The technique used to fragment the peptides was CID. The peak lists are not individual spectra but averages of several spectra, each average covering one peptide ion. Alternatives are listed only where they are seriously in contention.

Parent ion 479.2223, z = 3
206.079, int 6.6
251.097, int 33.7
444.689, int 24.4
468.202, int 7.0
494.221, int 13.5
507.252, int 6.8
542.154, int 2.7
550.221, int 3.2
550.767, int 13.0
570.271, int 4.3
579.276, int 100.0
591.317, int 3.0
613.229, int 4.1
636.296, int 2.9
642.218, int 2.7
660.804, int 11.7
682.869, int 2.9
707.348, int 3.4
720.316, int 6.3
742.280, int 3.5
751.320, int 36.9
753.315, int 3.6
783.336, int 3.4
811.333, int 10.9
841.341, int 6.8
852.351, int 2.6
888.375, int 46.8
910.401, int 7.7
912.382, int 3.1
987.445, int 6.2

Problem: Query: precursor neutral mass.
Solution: Subtract 1.00728 from the m/z and multiply the result by 3: 1434.645 Da.

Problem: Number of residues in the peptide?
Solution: The peptide is 12 residues long.

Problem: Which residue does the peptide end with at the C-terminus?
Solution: K, that is, lysine.

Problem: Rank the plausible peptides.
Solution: DYGLVHDEC(+57.02)VTK
Probability correct: 99%

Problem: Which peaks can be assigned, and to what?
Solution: 579.276 is y10^2+ | 888.375 is y7 | 751.320 is y6 | 251.097 is a2 | 444.689 is y7^2+ | 494.221 is y8^2+ | 550.767 is y9^2+ | 660.804 is y11^2+ | 507.252 is y4 | 987.445 is y8 | 570.271 is y10-H2O^2+ | 636.296 is y5 | 542.154 is internal-HDEC(+57.02)